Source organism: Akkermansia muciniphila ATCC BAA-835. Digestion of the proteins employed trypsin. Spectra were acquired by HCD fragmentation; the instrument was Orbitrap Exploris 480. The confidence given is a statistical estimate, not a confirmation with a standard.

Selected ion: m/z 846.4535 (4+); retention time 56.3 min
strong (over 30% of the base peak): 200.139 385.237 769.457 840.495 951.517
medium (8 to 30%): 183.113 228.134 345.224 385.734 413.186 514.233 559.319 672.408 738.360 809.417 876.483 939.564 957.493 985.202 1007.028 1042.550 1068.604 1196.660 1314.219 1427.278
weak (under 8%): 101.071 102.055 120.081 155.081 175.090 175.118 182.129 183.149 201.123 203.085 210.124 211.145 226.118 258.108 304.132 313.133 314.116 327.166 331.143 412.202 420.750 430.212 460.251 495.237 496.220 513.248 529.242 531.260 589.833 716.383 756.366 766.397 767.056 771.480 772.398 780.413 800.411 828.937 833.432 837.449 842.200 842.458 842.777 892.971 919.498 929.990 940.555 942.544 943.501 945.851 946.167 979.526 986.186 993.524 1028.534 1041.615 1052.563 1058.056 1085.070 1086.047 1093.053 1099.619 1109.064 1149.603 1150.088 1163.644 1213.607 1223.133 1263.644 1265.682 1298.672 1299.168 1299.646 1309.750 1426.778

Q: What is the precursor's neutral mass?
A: 3381.785 Da = 4 × (m/z − 1.00728).

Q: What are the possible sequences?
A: QVCVTPGAPGFEDKIRDFIIQEVAPLVDAVR (0.99)

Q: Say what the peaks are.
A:
ion	m/z
y7	769.46
y8	840.50
y26(3+)	951.52
a2	200.14
y7(2+)	385.24
b5-NH3	514.23
y9	939.56
y23(2+)	1314.22
y27(3+)	985.20
y10	1068.60
b2	228.13
int(VT-H2O)	183.11
y5	559.32
b8-H2O	738.36
y26(2+) 13C	1427.28
y23(3+)	876.48
b4-NH3	413.19
y3	345.22
y11	1196.66
y6	672.41
int(PGA)	226.12
b5-H2O	513.25
b3	331.14
y29(3+)	1052.56
y8(2+)	420.75
b21(3+)	772.40
b22-H2O(2+)	1213.61
y4	460.25
b20-H2O(2+)	1085.07
int(CVT)	304.13
prec-NH3(4+) 13C	842.46
a1	101.07
b4-H2O	412.20
b3-NH3	314.12
y26(2+)	1426.78
b24-NH3(2+)	1299.17
imm. F	120.08
int(VC-CO)	175.09
b5	531.26
int(TPGA)	327.17
int(PL-CO)	183.15
b2-H2O	210.12
b4	430.21
int(VC)	203.09
int(VT)	201.12
y18(2+)	1041.62
y1	175.12
int(PL)	211.15
int(PG)	155.08
b3-H2O	313.13
y11-H2O(2+)	589.83
y12	1309.75
y20(2+)	1163.64
prec-NH3(4+)	842.20
b24-H2O(2+)	1298.67
int(QE)	258.11
b23-NH3(2+)	1263.64
y22(2+)	1265.68
b8	756.37
imm. E	102.06

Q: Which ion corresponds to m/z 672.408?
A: m/z 672.408 is due to y6, that is, the last 6 residues (LVDAVR), charge 1+.